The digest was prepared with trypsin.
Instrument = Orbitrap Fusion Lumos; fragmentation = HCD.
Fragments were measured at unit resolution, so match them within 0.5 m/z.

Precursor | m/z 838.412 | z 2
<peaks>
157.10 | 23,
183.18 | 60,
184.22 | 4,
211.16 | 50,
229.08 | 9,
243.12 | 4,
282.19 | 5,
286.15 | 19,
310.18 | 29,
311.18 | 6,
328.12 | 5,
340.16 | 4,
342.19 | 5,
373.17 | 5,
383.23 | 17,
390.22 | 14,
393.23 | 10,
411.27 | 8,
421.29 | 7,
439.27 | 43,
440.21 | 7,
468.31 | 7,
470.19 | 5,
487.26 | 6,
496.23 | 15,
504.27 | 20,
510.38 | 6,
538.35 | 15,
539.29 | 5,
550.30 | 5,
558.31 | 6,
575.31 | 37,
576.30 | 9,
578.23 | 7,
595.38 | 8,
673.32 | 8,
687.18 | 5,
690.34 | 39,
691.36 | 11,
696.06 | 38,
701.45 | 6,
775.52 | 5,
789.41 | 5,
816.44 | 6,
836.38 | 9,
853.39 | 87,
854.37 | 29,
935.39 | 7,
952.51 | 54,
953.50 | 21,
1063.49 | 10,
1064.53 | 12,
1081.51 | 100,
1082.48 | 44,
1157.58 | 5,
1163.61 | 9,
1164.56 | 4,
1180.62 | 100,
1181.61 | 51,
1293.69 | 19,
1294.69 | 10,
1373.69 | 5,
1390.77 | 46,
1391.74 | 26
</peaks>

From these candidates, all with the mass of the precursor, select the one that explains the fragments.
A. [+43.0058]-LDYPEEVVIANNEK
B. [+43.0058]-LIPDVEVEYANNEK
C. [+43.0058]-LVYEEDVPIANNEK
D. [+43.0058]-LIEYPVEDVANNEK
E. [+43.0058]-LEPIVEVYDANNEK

The peptide is [+43.0058]-LEPIVEVYDANNEK (E). b and y ion matches: 4 for A, 4 for B, 5 for C, 5 for D and 16 for E.

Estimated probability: 85%
Assignments: b1 157.10, b2 286.15, y3-NH3 373.17, b3 383.23, y3 390.22, a4 468.31, y4-NH3 487.26, b4 496.23, y4 504.27, y5-NH3 558.31, y5 575.31, y5 13C 576.30, b5 595.38, y6-NH3 673.32, y6 690.34, y6 13C 691.36, y12++ 696.06, y7-NH3 836.38, y7 853.39, y7 13C 854.37, y8-NH3 935.39, y8 952.51, y8 13C 953.50, y9-H2O 1063.49, y9-NH3 1064.53, y9 1081.51, y9 13C 1082.48, y10-NH3 1163.61, y10-NH3 13C 1164.56, y10 1180.62, y10 13C 1181.61, y11 1293.69, y11 13C 1294.69, y12-NH3 1373.69, y12 1390.77, y12 13C 1391.74